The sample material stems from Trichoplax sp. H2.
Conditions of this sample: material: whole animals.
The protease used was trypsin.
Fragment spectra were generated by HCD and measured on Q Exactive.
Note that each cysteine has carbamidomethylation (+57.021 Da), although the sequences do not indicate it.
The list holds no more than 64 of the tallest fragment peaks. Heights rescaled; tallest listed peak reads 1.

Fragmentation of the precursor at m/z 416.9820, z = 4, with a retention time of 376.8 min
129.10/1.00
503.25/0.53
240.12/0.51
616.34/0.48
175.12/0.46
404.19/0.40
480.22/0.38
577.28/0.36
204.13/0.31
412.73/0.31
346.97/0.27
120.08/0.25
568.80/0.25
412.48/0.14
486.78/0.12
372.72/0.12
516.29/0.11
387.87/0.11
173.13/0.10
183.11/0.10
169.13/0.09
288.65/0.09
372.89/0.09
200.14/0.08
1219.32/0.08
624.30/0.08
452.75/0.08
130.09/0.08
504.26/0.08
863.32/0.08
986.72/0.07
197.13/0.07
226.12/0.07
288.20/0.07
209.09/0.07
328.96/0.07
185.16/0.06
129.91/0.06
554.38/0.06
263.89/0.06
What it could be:
  QPRDPVLDKLVNDR (prob. 0.99)
Chemical formula: C71H121N23O23 | Theoretical neutral mass: 1663.9006 Da | Mass error: -1.0 ppm | Cleavages seen: 7 of 13 | Protein: Sodium/potassium-transporting ATPase subunit alpha (TRIADDRAFT_63163, B3RIH3) | Residues whose order the peaks leave open: Q1-P2, R3-V6, L7-D8, N12-D13
Fragment annotation:
129.10/1.00 (unknown)
503.25/0.53 (y4+)
240.12/0.51 (b4-H2O++)
616.34/0.48 (y5+)
175.12/0.46 (y1+)
404.19/0.40 (y3+)
480.22/0.38 (b4-NH3+)
577.28/0.36 (b5-NH3+)
204.13/0.31 (unknown)
412.73/0.31 (precursor-NH3++++)
346.97/0.27 (unknown)
120.08/0.25 (unknown)
568.80/0.25 (unknown)
412.48/0.14 (precursor-H2O++++)
486.78/0.12 (y8++)
372.72/0.12 (y6++)
516.29/0.11 (b9-H2O++)
387.87/0.11 (unknown)
173.13/0.10 (unknown)
183.11/0.10 (unknown)
169.13/0.09 (internal PV-CO)
288.65/0.09 (b5-H2O++)
372.89/0.09 (unknown)
200.14/0.08 (unknown)
1219.32/0.08 (unknown)
624.30/0.08 (unknown)
452.75/0.08 (unknown)
130.09/0.08 (unknown)
504.26/0.08 (unknown)
863.32/0.08 (unknown)
986.72/0.07 (unknown)
197.13/0.07 (internal PV)
226.12/0.07 (b2+)
288.20/0.07 (unknown)
209.09/0.07 (b2-NH3+)
328.96/0.07 (unknown)
185.16/0.06 (unknown)
129.91/0.06 (unknown)
554.38/0.06 (unknown)
263.89/0.06 (unknown)